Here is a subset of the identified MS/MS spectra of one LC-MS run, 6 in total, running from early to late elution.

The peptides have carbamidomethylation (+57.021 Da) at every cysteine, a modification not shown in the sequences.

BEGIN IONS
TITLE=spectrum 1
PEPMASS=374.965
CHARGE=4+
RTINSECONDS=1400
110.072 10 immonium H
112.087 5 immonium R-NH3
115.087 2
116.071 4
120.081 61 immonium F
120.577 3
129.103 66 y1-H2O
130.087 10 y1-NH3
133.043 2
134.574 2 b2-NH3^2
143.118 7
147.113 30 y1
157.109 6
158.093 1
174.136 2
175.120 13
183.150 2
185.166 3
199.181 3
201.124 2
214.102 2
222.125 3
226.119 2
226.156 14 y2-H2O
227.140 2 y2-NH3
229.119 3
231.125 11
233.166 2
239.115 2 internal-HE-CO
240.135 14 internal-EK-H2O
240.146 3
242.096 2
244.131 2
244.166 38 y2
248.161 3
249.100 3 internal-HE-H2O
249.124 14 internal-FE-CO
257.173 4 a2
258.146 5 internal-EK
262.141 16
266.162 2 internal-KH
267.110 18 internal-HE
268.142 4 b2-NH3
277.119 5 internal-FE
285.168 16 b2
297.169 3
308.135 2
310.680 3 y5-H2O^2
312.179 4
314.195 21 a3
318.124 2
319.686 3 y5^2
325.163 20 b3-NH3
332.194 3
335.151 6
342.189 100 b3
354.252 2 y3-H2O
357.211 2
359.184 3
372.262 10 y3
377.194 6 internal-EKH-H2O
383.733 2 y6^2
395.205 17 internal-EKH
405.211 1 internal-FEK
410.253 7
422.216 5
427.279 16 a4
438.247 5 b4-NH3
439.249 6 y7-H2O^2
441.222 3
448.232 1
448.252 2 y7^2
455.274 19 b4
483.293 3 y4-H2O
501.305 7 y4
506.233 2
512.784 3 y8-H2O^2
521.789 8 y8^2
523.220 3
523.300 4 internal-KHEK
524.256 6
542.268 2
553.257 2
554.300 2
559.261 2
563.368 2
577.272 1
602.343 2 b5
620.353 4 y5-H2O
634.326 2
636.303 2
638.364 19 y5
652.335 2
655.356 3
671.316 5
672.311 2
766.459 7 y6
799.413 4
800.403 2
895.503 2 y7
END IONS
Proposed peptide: RQGLFEKHEKPK 99%
Organism: Homo sapiens

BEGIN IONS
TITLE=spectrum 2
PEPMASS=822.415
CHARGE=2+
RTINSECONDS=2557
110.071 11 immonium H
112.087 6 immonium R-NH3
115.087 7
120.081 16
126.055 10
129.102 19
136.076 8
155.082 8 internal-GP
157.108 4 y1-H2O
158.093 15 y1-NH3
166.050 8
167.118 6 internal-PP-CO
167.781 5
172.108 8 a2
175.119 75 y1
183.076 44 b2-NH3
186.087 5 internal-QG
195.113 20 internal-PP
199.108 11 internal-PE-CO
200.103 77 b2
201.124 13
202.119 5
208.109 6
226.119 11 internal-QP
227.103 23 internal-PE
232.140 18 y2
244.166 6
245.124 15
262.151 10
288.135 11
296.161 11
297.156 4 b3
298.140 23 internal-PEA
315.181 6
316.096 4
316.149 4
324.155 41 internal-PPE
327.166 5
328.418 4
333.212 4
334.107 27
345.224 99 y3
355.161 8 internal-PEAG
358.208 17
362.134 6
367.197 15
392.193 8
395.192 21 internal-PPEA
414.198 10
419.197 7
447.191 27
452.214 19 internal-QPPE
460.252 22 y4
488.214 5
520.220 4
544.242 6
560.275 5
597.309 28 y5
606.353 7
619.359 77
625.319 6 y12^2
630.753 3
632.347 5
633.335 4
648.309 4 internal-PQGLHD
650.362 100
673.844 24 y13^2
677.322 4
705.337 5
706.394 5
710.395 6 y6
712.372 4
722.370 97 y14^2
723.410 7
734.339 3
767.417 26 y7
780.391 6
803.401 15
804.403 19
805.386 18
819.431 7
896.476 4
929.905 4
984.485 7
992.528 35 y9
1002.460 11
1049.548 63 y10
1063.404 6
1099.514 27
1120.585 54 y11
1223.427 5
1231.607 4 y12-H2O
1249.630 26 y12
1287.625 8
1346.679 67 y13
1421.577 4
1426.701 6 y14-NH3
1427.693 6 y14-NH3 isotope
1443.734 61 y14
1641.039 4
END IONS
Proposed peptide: AQPPEAGPQGLHDLGR with an M+1 precursor 90%
Organism: Homo sapiens

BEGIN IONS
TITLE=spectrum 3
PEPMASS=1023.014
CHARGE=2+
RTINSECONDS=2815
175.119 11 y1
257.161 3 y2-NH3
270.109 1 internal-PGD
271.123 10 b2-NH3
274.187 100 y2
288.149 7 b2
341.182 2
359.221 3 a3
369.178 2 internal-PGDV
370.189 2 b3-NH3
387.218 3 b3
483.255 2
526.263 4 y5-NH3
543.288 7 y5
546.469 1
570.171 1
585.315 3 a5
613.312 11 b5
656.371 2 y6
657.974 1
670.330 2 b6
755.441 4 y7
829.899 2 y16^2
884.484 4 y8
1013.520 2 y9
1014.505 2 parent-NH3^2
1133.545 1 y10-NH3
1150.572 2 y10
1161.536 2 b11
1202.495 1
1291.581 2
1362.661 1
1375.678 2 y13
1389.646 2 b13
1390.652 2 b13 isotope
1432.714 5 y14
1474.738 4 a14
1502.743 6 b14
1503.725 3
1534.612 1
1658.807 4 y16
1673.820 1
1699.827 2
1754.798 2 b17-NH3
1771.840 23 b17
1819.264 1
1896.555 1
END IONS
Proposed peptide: MRVPEGPGAHEEVLPGDVR 99%
Organism: Homo sapiens

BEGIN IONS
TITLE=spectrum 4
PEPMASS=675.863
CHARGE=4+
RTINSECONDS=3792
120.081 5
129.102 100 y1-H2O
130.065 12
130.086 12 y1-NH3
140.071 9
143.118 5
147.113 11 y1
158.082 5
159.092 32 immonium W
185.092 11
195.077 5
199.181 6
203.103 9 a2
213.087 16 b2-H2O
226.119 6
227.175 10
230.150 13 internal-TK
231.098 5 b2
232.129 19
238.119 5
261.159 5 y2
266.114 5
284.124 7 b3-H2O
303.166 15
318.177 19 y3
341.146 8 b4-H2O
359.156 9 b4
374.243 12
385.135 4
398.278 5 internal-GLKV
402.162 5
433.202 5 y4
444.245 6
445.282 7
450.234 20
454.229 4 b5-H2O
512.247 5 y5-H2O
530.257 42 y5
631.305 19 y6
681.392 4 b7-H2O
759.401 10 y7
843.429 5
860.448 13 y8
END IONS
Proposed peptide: ETAGLKVGVSSRINEWLTKTPDGNK 90%
Organism: Homo sapiens

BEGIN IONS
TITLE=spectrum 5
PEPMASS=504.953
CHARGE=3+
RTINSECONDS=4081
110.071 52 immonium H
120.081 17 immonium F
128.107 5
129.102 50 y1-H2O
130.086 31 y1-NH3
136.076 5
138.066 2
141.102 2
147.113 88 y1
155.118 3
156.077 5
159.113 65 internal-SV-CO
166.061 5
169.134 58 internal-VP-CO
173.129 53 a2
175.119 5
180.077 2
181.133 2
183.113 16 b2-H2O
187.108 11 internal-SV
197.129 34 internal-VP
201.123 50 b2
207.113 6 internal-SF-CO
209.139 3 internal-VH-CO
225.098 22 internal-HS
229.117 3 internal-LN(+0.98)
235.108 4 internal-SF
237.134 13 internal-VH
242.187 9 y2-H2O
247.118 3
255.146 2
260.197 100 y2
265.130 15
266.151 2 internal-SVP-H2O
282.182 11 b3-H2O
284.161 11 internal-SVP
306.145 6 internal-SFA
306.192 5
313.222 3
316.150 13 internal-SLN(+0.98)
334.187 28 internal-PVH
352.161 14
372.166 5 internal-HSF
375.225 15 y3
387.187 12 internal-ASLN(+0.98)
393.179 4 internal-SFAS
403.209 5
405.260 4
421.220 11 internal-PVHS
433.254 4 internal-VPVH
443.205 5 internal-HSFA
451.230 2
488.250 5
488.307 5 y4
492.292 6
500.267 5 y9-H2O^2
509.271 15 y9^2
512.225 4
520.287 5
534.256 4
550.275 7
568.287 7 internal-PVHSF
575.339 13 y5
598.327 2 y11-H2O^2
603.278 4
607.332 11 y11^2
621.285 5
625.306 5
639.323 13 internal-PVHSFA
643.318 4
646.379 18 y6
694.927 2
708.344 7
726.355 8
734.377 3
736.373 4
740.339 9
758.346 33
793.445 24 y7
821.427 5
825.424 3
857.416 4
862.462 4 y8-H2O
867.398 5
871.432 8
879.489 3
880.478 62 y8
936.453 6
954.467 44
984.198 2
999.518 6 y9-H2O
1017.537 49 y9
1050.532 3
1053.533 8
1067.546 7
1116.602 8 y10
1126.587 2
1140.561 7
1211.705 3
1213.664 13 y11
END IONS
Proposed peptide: ISVPVHSFASLN(+0.98)IK 99%
Organism: Homo sapiens

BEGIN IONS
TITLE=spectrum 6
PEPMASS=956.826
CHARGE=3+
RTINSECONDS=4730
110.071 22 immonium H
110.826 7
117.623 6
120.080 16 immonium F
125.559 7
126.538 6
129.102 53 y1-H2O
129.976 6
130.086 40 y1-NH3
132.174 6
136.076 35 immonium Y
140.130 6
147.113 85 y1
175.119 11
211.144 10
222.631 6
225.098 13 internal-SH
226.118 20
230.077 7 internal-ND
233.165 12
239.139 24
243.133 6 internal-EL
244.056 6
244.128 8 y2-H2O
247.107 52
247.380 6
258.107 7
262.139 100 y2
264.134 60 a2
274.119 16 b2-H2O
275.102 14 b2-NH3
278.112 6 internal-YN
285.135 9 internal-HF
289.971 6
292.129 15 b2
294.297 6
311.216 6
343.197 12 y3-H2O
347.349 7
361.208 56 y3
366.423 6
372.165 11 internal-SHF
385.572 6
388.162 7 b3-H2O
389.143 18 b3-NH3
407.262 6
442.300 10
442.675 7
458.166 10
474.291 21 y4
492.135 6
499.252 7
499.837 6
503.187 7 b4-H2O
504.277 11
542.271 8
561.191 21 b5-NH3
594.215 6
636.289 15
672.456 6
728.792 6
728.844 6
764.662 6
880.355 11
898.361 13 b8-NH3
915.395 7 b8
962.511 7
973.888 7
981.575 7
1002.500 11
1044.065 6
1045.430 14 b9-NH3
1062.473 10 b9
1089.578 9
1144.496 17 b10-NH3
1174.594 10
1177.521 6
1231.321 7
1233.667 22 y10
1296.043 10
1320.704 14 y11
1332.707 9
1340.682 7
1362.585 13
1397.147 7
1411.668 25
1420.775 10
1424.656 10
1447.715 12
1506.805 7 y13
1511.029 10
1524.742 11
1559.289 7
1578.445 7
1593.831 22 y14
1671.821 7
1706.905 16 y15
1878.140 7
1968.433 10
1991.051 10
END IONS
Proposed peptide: QYNDGLSHFVISSVSPTRYELIVDK with an M+1 precursor 90%
Organism: Homo sapiens

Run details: Material from Homo sapiens was analysed. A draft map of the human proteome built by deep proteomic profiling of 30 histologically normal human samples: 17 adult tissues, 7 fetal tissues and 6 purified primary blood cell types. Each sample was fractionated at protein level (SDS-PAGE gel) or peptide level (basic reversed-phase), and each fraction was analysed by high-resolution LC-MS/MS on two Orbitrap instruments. The sample: clinical group: histologically normal; time: adult; material: rectum; extract: basic reversed-phase peptide fractionation; method: basic reversed-phase fractionation, LTQ Orbitrap Elite; fraction: 01. Proteins were digested with trypsin. Fragmentation mode: HCD.